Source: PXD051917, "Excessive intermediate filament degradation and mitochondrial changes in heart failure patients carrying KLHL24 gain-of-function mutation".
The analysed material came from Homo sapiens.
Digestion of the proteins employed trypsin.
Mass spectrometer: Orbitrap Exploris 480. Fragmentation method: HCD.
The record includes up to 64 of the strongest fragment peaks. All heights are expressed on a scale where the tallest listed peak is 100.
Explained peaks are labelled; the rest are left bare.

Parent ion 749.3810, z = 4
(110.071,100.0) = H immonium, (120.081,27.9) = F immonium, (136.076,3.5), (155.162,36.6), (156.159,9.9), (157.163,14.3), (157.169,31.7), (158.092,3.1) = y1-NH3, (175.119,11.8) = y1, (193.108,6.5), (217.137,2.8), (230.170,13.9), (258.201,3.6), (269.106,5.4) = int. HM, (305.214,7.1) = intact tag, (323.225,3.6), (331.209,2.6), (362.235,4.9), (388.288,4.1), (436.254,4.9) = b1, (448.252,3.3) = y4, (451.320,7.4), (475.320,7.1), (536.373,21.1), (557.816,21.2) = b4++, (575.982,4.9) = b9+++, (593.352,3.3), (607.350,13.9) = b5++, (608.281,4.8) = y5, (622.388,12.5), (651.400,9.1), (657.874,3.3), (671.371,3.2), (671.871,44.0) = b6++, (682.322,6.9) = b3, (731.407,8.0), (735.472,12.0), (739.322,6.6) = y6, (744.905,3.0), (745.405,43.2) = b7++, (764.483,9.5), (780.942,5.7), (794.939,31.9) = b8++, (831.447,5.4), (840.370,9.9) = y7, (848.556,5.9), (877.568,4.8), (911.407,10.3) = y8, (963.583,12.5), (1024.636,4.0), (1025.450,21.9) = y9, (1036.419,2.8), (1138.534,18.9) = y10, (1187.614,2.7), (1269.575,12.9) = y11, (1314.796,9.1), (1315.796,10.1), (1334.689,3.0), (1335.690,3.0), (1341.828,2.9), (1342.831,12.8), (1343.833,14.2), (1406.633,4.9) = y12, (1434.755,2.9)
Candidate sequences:
- (+304.21)-MMDK(+304.21)VEFVHMLNATMC(+57.02)ATTR (prob. 99%)
Modified residues: a TMTpro tag on the N-terminus, a TMTpro tag on K4 and carbamidomethylation on C16 | Theoretical neutral mass: 2993.4915 Da | Mass error: +1.1 ppm | Organism: Homo sapiens | Precursor neutral mass: 2993.495 Da